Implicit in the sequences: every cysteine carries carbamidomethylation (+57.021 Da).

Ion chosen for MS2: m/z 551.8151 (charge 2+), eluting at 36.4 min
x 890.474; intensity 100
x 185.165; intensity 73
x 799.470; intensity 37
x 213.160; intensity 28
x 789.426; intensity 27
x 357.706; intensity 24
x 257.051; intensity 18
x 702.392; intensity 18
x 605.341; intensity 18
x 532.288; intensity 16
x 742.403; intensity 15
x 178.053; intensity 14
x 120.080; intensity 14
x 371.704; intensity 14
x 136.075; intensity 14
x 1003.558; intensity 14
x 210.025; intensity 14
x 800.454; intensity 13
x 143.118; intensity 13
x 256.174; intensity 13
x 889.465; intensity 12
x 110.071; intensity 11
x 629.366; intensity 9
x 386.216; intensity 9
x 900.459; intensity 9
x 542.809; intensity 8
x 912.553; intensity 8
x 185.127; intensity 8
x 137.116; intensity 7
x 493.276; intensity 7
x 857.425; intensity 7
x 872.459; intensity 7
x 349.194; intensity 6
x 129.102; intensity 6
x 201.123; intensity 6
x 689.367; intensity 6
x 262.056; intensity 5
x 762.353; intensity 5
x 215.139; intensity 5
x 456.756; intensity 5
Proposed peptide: VLTSGIFETK(+8)
Est. probability: 99%
Close rivals: -
Modified residues: a heavy SILAC label on K10
Theoretical neutral mass: 1101.6161 Da
Organism: Homo sapiens
Fragment assignments: 120.08 immonium F; 137.12 y1-18; 185.17 a2; 213.16 b2; 215.14 LT internal; 256.17 y2; 493.28 y9-18(2+); 532.29 y4; 542.81 p-18(2+); 702.39 y6; 789.43 y7; 872.46 y8-18; 890.47 y8; 1003.56 y9

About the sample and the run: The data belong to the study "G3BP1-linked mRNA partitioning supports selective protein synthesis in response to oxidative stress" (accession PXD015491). Sample organism: Homo sapiens. Recorded for this sample: strain: PC-3; material: cells; extract: streptavidin pull-down of APEX-biotinylated proteins; silac mix: light empty-vector APEX control and heavy APEX-G3BP1. The peptides come from proteins digested with trypsin. Acquisition: HCD on Orbitrap Fusion Lumos.